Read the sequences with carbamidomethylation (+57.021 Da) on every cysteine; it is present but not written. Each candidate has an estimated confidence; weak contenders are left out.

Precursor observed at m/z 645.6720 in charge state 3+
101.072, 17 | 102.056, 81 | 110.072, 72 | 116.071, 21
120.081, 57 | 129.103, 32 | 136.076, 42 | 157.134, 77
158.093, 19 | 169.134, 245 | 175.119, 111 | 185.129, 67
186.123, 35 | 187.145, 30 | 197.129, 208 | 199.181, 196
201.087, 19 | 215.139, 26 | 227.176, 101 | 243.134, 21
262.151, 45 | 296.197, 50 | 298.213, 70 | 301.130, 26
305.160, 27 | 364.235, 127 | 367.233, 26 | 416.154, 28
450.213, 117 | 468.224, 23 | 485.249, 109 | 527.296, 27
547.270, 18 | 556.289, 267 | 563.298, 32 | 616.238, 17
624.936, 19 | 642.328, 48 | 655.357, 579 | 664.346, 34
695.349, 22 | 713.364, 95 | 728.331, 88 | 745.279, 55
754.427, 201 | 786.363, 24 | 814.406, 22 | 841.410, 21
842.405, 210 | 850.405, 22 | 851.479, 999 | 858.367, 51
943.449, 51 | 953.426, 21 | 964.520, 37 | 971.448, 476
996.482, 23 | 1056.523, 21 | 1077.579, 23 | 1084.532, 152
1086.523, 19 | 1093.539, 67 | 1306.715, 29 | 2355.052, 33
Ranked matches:
#1 LLHYDAEELPVVAYFR, probability 99%
Mods: none | Elemental formula: C92H135N21O25 | Measured neutral mass: 1933.994 Da | Order not fixed by the main ion series: Y14-F15
Identified fragments: 102.056 imm(E), 110.072 imm(H), 120.081 imm(F), 136.076 imm(Y), 158.093 y1-NH3+, 169.134 internal PV-CO, 175.119 y1+, 197.129 internal PV, 199.181 a2+, 201.087 internal AE, 215.139 internal EL-CO, 227.176 b2+, 243.134 internal EL, 296.197 internal PVV, 301.130 internal HY, 305.160 y2-NH3+, 364.235 b3+, 367.233 internal PVVA, 416.154 internal HYD, 468.224 y3-NH3+, 485.249 y3+, 527.296 b4+, 556.289 y4+, 642.328 b5+, 655.357 y5+, 695.349 b6-H2O+, 713.364 b6+, 754.427 y6+, 814.406 a7+, 842.405 b7+, 851.479 y7+, 943.449 a8+, 971.448 b8+, 1084.532 b9+

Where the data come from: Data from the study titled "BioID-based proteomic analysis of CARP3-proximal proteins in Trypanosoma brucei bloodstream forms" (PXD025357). Organism: Trypanosoma brucei. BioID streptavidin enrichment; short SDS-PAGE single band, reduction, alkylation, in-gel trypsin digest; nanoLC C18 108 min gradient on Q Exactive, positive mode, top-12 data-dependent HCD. Sample details: material: cells; time: bloodstream form. Digestion: trypsin. Mass spectrometer: Q Exactive. These are deconvoluted peaks, so an ion of higher charge, the precursor included, can appear at its 1+ m/z.